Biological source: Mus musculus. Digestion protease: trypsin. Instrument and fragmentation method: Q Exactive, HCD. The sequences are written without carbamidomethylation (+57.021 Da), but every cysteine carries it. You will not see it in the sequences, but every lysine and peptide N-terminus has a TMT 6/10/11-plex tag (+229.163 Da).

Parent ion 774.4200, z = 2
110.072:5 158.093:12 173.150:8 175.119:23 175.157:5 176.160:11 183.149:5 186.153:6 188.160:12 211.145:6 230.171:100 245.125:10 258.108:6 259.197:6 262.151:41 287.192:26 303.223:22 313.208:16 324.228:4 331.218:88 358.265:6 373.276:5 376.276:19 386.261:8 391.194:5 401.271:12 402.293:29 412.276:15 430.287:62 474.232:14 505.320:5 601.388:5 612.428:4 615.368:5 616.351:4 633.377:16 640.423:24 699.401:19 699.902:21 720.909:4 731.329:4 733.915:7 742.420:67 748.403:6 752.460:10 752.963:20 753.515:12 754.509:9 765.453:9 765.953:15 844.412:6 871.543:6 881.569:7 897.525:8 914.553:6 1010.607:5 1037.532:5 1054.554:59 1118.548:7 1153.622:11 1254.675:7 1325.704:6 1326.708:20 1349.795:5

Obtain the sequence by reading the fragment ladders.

Converting the precursor at m/z 774.4200 (2+) to neutral mass gives 1546.825 Da.

y fragments, read from the C-terminus, starting with one water and one proton (19.018):
y1 175.119: +156.101 = R
y2 262.151: +87.032 = S
y3 391.194: +129.043 = E
y 1118.548: +727.354 = residues left unassigned
Delta (MH+ - last y): 429.28 = perhaps L/I + S, or T + V, after taking off the terminal +229.16 (order unknown)

Reading from the N-terminal end, the b series starts at a proton (1.007):
b1 331.218: +330.211 = T with the terminal +229.16
b2 430.287: +99.069 = V
b4 640.423: +210.136 = perhaps L/I + P (order unknown)
b5 753.515: +113.092 = L/I
b6 881.569: +128.054 = Q
b7 1010.607: +129.038 = E

From b 1010.607, y 391.194 and the neutral mass: 147.04 = M(+15.99)

Result: TV(210.136 Da)LQEM[Oxidation]ESR, incomplete where a mass is shown. Any L could be I.

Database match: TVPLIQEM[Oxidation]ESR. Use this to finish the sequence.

PL weighs 210.137, for the gap of 210.136.
Its calculated mass is 1546.823 Da, and the precursor gives 1546.825.

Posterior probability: 0.99
Ions assigned: 175.119 -> y1 +R, 262.151 -> y2 +S, 391.194 -> y3 +E, 1118.548 -> y9, 331.218 -> b1 +T, 430.287 -> b2 +V, 640.423 -> b4 +PL, 753.515 -> b5 +I, 881.569 -> b6 +Q, 1010.607 -> b7 +E, 158.093 -> y1-NH3, 245.125 -> y2-NH3, 474.232 -> y4-CH4SO, 731.329 -> y6-CH4SO, 844.412 -> y7-CH4SO, 1054.554 -> y9-CH4SO, 1153.622 -> y10-CH4SO, 412.276 -> b2-H2O, 303.223 -> a1, 402.293 -> a2, 612.428 -> a4, 742.420 -> precursor-CH4SO^2, 324.228 -> int PLI, 230.171 -> whole tag